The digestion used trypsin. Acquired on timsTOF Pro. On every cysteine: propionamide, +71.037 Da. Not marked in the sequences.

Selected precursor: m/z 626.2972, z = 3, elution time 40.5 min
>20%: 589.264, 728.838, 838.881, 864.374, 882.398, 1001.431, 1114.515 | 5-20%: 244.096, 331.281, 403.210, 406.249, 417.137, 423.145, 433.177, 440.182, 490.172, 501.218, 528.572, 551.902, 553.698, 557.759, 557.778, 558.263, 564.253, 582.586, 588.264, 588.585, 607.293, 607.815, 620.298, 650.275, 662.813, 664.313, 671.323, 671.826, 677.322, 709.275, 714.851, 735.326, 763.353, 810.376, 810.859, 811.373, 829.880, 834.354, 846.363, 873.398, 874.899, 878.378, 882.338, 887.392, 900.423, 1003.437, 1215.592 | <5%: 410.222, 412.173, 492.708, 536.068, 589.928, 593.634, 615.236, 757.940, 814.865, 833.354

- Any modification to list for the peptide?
  Modifications to report: none.

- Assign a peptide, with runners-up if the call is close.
  LSGYDQVLHEDETTNR
Match confidence: 99%

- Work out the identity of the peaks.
  y8-NH3++: 492.708
y8++: 501.218
y9++: 557.759
y9++ 13C: 558.263
y10++: 607.293
y5: 620.298
y11-NH3++: 662.813
y11++: 671.323
y11++ 13C: 671.826
y12++: 728.838
y6: 735.326
b7: 763.353
y13++: 810.376
y14-H2O++: 829.880
y14++: 838.881
y7-H2O: 846.363
y7: 864.374
y15-H2O++: 873.398
y15++: 882.398
y8: 1001.431
y9: 1114.515

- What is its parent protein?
  Guanine nucleotide-binding protein G(o) subunit alpha (GNAO1, P09471), residues 228 to 243.